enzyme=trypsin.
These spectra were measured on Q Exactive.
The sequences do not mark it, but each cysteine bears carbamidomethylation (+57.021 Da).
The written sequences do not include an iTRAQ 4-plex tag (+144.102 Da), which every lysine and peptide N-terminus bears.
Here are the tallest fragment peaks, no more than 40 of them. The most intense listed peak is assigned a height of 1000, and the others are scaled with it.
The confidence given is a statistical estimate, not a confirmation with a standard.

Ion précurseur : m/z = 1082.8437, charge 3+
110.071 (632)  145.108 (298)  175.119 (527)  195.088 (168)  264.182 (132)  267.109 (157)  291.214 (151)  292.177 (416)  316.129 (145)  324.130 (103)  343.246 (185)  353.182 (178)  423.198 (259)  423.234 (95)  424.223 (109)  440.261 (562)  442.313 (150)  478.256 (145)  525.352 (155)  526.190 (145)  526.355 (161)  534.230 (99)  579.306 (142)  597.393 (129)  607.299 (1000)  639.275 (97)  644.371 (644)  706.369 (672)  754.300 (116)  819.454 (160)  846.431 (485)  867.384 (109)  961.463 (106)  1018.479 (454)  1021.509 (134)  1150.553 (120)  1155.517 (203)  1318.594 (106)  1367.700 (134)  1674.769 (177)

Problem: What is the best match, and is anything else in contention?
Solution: FWEVISDEHGIDPTGTYHGDSDLQLDR
Confidence: 99%

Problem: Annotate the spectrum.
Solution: 607.299: b3, 706.369: b4, 644.371: y5, 110.071: immonium H, 175.119: y1, 846.431: y7, 1018.479: y9, 292.177: b1, 145.108: intact tag, 423.198: internal HGID, 1674.769: y15, 195.088: internal HG, 819.454: b5, 267.109: internal EH, 316.129: internal WE, 478.256: b2, 579.306: a3, 1021.509: b7, 264.182: a1, 1150.553: b8, 1318.594: y11, 961.463: y8, 324.130: internal EHG

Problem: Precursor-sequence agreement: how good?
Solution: Calculated m/z: 1082.8414; error: +2.1 ppm.